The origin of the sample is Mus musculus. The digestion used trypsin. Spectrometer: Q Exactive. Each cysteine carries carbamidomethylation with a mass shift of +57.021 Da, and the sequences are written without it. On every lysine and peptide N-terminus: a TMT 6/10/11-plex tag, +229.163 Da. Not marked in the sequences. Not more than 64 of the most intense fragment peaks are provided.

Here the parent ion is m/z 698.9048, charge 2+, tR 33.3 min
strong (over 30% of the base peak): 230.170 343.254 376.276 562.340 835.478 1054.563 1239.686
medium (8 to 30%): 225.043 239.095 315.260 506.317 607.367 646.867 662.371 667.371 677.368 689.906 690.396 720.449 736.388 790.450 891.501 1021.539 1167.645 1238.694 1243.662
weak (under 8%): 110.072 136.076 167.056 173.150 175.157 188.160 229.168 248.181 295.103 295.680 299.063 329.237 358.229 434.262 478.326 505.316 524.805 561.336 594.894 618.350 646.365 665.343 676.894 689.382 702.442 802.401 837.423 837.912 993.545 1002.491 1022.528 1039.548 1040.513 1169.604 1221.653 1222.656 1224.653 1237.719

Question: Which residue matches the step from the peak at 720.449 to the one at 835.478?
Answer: Here the gap is 115.029, a match for aspartate (D) with its residue mass of 115.027.

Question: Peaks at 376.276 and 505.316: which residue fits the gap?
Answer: Gap 129.040: glutamate (E), residue mass 129.043.

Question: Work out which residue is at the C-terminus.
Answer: That is lysine (K).

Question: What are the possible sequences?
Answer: IYTIDGEK, probability 0.99

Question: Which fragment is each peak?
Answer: 376.28 y1; 505.32 y2; 562.34 y3; 677.37 y4; 790.45 y5; 891.50 y6; 1054.56 y7; 343.25 b1; 506.32 b2; 607.37 b3; 720.45 b4; 835.48 b5; 1021.54 b7; 702.44 b4-H2O; 315.26 a1; 478.33 a2; 993.55 a7; 689.91 precursor-H2O 2+; 690.40 precursor-NH3 2+; 136.08 Imm-Y; 230.17 tag ion

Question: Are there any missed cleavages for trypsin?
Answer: The peptide contains none.

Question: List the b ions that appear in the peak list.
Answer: b1, b2, b3, b4, b5 and b7.